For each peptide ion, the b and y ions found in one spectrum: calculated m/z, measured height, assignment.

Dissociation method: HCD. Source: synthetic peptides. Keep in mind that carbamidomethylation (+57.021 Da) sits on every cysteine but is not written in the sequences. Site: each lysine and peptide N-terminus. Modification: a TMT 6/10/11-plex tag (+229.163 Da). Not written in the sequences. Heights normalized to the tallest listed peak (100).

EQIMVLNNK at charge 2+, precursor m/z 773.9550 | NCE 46
359.213 [71] [b1]
376.276 [9] [y1]
487.271 [100] [b2]
490.319 [9] [y2]
600.355 [48] [b3]
604.362 [7] [y3]
717.446 [5] [y4]
731.396 [35] [b4]
816.514 [2] [y5]
830.464 [8] [b5]
943.548 [1] [b6]

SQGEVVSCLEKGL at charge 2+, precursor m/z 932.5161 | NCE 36
317.202 [50] [b1]
445.261 [39] [b2]
502.282 [16] [b3]
546.381 [73] [y3]
631.325 [100] [b4]
675.424 [28] [y4]
730.393 [83] [b5]
788.508 [17] [y5]
829.462 [70] [b6]
838.458 [48] [b11++]
866.969 [24] [b12++]
916.494 [20] [b7]
948.539 [20] [y6]
1035.571 [58] [y7]
1076.524 [17] [b8]
1134.639 [31] [y8]
1189.608 [13] [b9]
1233.707 [11] [y9]
1318.651 [17] [b10]
1362.750 [5] [y10]
1419.771 [11] [y11]
1547.830 [3] [y12]

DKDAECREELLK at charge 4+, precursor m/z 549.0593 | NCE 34
245.184 [3] [y2++]
345.197 [22] [b1]
351.731 [9] [b2++]
376.276 [62] [y1]
409.245 [100] [b3++]
435.906 [3] [y8+++]
444.763 [12] [b4++]
445.236 [16] [b7+++]
488.250 [12] [b8+++]
489.360 [44] [y2]
509.284 [97] [b5++]
531.264 [34] [b9+++]
568.959 [9] [b10+++]
588.834 [91] [y7++]
602.444 [28] [y3]
606.654 [9] [b11+++]
617.013 [22] [y11+++]
653.355 [3] [y8++]
688.874 [56] [y9++]
731.486 [9] [y4]
746.387 [6] [y10++]
860.529 [6] [y5]
909.477 [3] [b11++]

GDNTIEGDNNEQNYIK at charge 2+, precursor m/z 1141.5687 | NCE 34
287.192 [5] [b1]
376.276 [100] [y1]
402.219 [57] [b2]
489.360 [37] [y2]
516.262 [23] [b3]
617.309 [38] [b4]
652.423 [27] [y3]
730.393 [38] [b5]
766.466 [28] [y4]
859.436 [58] [b6]
894.525 [18] [y5]
916.457 [11] [b7]
1023.567 [11] [y6]
1031.484 [52] [b8]
1137.610 [7] [y7]
1145.527 [11] [b9]
1251.653 [34] [y8]
1259.570 [10] [b10]
1366.680 [4] [y9]
1388.613 [15] [b11]
1423.702 [22] [y10]
1516.671 [7] [b12]
1552.744 [11] [y11]
1630.714 [8] [b13]
1665.828 [4] [y12]

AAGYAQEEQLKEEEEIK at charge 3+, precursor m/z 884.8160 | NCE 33
301.207 [75] [b1]
372.244 [50] [b2]
376.276 [100] [y1]
429.266 [25] [b3]
489.360 [62] [y2]
592.329 [50] [b4]
618.402 [38] [y3]
663.366 [38] [b5]
681.898 [38] [y7++]
738.440 [25] [y8++]
747.445 [38] [y4]
791.425 [25] [b6]
802.469 [50] [y9++]
824.459 [62] [b11++]
866.990 [50] [y10++]
876.488 [38] [y5]
888.980 [50] [b12++]
920.468 [25] [b7]
931.512 [12] [y11++]
953.502 [38] [b13++]
995.541 [12] [y12++]
1005.530 [38] [y6]
1018.023 [25] [b14++]
1031.059 [25] [y13++]
1049.510 [25] [b8]
1082.544 [50] [b15++]
1139.086 [25] [b16++]
1141.102 [38] [y15++]
1176.620 [38] [y16++]
1177.569 [25] [b9]

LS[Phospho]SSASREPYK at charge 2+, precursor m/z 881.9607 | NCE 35
343.254 [50] [b1]
376.276 [63] [y1]
539.339 [7] [y2]
583.822 [8] [y8++]
627.338 [51] [y9++]
636.392 [100] [y3]
765.434 [29] [y4]
1008.568 [10] [y6]
1079.605 [11] [y7]
1166.637 [10] [y8]
1253.669 [24] [y9]

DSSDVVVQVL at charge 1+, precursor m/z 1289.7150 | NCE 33
345.197 [11] [b1]
432.229 [4] [b2]
519.261 [4] [b3]
634.288 [87] [b4]
733.357 [75] [b5]
832.425 [100] [b6]
931.493 [57] [b7]
1059.552 [49] [b8]
1158.620 [16] [b9]

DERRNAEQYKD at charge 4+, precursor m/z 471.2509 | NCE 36
134.045 [4] [y1]
300.833 [2] [b5+++]
345.197 [76] [b1]
367.526 [9] [b7+++]
410.213 [10] [b8+++]
464.567 [5] [b9+++]
470.255 [9] [y9+++]
474.240 [3] [b2]
491.303 [21] [y2]
513.269 [100] [y10+++]
550.786 [8] [b7++]
583.653 [1] [b10+++]
614.815 [5] [b8++]
626.828 [1] [y8++]
654.366 [8] [y3]
696.347 [2] [b9++]
782.425 [2] [y4]

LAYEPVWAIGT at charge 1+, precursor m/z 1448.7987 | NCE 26
343.254 [3] [b1]
414.291 [7] [b2]
547.287 [2] [y5]
577.355 [11] [b3]
706.397 [70] [b4]
743.409 [8] [y7]
803.450 [7] [b5]
872.451 [2] [y8]
902.518 [48] [b6]
1088.598 [50] [b7]
1159.635 [88] [b8]
1272.719 [100] [b9]
1329.740 [29] [b10]

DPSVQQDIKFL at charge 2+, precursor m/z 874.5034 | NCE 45
345.197 [100] [b1]
442.250 [6] [b2]
529.282 [23] [b3]
628.350 [11] [b4]
636.428 [15] [y3]
749.512 [9] [y4]
756.409 [8] [b5]
864.539 [2] [y5]
884.468 [3] [b6]
992.598 [2] [y6]
999.494 [13] [b7]
1112.578 [1] [b8]
1403.810 [1] [y10]

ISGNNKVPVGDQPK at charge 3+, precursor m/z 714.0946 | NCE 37
343.254 [24] [b1]
376.276 [19] [y1]
430.286 [7] [b2]
473.328 [76] [y2]
485.282 [9] [y7++]
487.308 [3] [b3]
536.829 [100] [b6++]
586.364 [96] [b7++]
601.387 [42] [y3]
634.890 [5] [b8++]
684.424 [16] [b9++]
712.935 [3] [b10++]
713.445 [7] [y9++]
715.394 [8] [b5]
716.414 [9] [y4]
770.448 [52] [b11++]
773.435 [33] [y5]
834.478 [12] [b12++]
855.999 [4] [y12++]
872.504 [7] [y6]
899.515 [18] [y13++]
969.557 [86] [y7]
1068.625 [8] [y8]
1072.651 [11] [b6]
1171.720 [13] [b7]
1367.841 [2] [b9]
1539.890 [4] [b11]
1667.948 [2] [b12]

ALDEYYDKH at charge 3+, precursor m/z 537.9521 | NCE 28
156.077 [53] [y1]
257.171 [23] [y2++]
301.207 [2] [b1]
314.684 [10] [y3++]
396.216 [16] [y4++]
414.291 [3] [b2]
477.748 [15] [y5++]
513.335 [17] [y2]
529.318 [31] [b3]
542.269 [16] [y6++]
628.362 [27] [y3]
656.325 [3] [y8++]
658.361 [55] [b4]
728.890 [100] [b8++]
791.425 [18] [y4]
821.424 [41] [b5]
954.488 [2] [y5]
984.488 [7] [b6]
1099.515 [28] [b7]

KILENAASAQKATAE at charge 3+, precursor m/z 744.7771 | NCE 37
148.060 [10] [y1]
219.098 [6] [y2]
294.218 [24] [b1++]
350.760 [30] [b2++]
407.302 [29] [b3++]
471.823 [52] [b4++]
528.845 [100] [b5++]
564.363 [64] [b6++]
587.428 [18] [b1]
599.882 [40] [b7++]
643.398 [25] [b8++]
678.916 [8] [b9++]
700.512 [7] [b2]
742.945 [6] [b10++]
748.440 [18] [y5]
813.596 [6] [b3]
876.499 [12] [y6]
921.574 [3] [b11++]
942.639 [7] [b4]
947.536 [10] [y7]
1034.568 [18] [y8]
1056.682 [8] [b5]
1105.605 [9] [y9]
1127.719 [6] [b6]
1176.642 [4] [y10]
1198.756 [7] [b7]
1290.685 [2] [y11]
1419.728 [2] [y12]
1484.884 [3] [b10]